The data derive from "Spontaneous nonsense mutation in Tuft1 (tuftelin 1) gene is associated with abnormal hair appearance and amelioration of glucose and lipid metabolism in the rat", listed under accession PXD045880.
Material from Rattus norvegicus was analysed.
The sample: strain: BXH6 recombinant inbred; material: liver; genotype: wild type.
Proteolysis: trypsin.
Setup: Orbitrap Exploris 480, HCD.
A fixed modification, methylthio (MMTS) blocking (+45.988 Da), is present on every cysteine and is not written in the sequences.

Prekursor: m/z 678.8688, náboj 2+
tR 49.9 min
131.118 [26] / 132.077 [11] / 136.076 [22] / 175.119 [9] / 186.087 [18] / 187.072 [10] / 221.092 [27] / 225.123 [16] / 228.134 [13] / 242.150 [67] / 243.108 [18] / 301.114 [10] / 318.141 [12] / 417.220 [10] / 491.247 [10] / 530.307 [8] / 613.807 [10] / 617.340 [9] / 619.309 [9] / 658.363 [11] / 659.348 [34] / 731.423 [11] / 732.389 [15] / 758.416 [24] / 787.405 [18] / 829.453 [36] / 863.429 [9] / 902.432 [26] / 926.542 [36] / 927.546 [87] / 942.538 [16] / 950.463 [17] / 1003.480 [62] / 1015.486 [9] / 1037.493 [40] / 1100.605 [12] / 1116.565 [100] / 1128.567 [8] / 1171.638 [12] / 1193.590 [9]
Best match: GQAGTLAVGAEGGLR, 99%
PTMs: none | Cleavages seen: 7 of 14 | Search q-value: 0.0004 | Protein: Alpha-mannosidase 2C1 (Man2c1, P21139) | Protein positions: 754-768 | Protein's organism: Rattus norvegicus | Precursor neutral mass: 1355.723 Da | Order not shown by the fragments: G1-Q2, G4-T5, G9-L14
Peaks accounted for:
131.118 [26] (?) / 132.077 [11] (?) / 136.076 [22] (?) / 175.119 [9] (y1) / 186.087 [18] (b2) / 187.072 [10] (?) / 221.092 [27] (?) / 225.123 [16] (?) / 228.134 [13] (?) / 242.150 [67] (?) / 243.108 [18] (?) / 301.114 [10] (?) / 318.141 [12] (?) / 417.220 [10] (?) / 491.247 [10] (?) / 530.307 [8] (?) / 613.807 [10] (?) / 617.340 [9] (?) / 619.309 [9] (?) / 658.363 [11] (?) / 659.348 [34] (y7) / 731.423 [11] (?) / 732.389 [15] (?) / 758.416 [24] (y8) / 787.405 [18] (?) / 829.453 [36] (y9) / 863.429 [9] (?) / 902.432 [26] (?) / 926.542 [36] (?) / 927.546 [87] (?) / 942.538 [16] (y10) / 950.463 [17] (?) / 1003.480 [62] (?) / 1015.486 [9] (?) / 1037.493 [40] (?) / 1100.605 [12] (y12) / 1116.565 [100] (?) / 1128.567 [8] (?) / 1171.638 [12] (y13) / 1193.590 [9] (?)
Likely co-fragmented peptide: LQLTDEQLQNR, charge 2, m/z 679.36; its peaks: 242.150: b2, 417.220: y3, 530.307: y4, 658.363: y5, 787.405: y6, 902.432: y7, 1003.480: y8, 1116.565: y9